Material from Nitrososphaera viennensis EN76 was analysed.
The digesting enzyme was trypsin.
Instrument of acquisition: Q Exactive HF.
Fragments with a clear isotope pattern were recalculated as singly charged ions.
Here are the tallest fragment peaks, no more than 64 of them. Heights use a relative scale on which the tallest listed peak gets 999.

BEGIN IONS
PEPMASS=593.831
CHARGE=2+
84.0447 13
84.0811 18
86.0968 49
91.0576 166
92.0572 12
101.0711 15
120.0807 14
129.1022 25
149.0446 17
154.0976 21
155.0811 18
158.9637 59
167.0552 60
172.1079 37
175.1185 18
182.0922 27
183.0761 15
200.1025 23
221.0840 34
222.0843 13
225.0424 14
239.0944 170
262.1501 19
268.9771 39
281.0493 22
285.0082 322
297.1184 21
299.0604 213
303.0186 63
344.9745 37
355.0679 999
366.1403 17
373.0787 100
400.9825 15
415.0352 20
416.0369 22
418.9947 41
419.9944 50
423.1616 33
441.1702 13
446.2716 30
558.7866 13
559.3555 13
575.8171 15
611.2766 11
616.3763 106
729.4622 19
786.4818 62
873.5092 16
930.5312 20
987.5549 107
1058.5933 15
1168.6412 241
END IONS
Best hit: QAGGSGLGLAISR
Match probability: 0.99
Alternative assignments: none in contention
PTMs: none; Chemical formula: C49H87N17O17; Theoretical neutral mass: 1185.6466 Da; Backbone bonds with an ion: 11 of 12; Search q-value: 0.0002; Species: Nitrososphaera viennensis; Order not shown by the fragments: A10-I11
Assigned peaks: 84.0447 = imm. Q-NH3; 86.0968 = imm. L/I; 101.0711 = a1; 172.1079 = a2; 175.1185 = y1; 182.0922 = b2-H2O; 183.0761 = b2-NH3; 200.1025 = b2; 262.1501 = y2; 297.1184 = b4-NH3; 441.1702 = b6-NH3; 446.2716 = y4; 559.3555 = y5; 611.2766 = b8-NH3; 616.3763 = y6; 729.4622 = y7; 786.4818 = y8; 873.5092 = y9; 930.5312 = y10; 987.5549 = y11; 1058.5933 = y12